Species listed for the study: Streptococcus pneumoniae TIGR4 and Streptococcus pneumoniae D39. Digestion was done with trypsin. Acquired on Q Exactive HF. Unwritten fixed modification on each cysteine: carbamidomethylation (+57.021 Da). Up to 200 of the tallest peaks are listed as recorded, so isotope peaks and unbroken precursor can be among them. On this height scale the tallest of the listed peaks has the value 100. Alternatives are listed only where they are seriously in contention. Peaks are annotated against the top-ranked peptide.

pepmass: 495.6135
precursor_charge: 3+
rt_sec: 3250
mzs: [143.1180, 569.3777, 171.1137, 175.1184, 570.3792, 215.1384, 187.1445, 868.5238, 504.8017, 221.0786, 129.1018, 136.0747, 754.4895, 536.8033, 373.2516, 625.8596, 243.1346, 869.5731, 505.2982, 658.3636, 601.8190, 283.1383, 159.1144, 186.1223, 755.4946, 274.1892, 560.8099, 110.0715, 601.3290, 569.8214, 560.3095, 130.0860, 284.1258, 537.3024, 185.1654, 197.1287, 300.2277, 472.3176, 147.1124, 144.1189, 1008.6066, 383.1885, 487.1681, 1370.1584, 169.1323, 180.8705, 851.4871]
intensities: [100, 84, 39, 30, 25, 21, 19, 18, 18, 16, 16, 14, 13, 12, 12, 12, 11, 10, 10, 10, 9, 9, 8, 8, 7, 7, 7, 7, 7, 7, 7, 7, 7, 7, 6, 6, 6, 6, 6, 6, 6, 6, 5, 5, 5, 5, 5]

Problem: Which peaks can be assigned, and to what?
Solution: y1 +R at 175.12; y2 +V at 274.19; y3 +V at 373.25; y4 +V at 472.32; y5 +P at 569.38; y7 +GK at 754.49; y8 +N at 868.52; y10(2+) +GM(ox) at 536.80; y11(2+) +E at 601.33; b2 +AV at 171.11; y10-CH4SO(2+) at 504.80; a2 at 143.12; int. PV-CO at 169.13; int. GK at 186.12; int. PV at 197.13; int. LE-CO at 215.14; int. LE at 243.13; y10(2+) 13C at 537.30; y5 13C at 570.38; y7 13C at 755.49

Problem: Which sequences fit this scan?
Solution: AVLEGM(ox)NGKPVVVR 99%

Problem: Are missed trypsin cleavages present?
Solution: It has none.

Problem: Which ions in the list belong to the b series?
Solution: b2.

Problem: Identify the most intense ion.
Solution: You are looking at a2 at m/z 143.1180, which corresponds to the first 2 residues (AV), charge 1+, minus CO.

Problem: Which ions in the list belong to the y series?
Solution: y1, y2, y3, y4, y5, y7, y8, y10 and y11.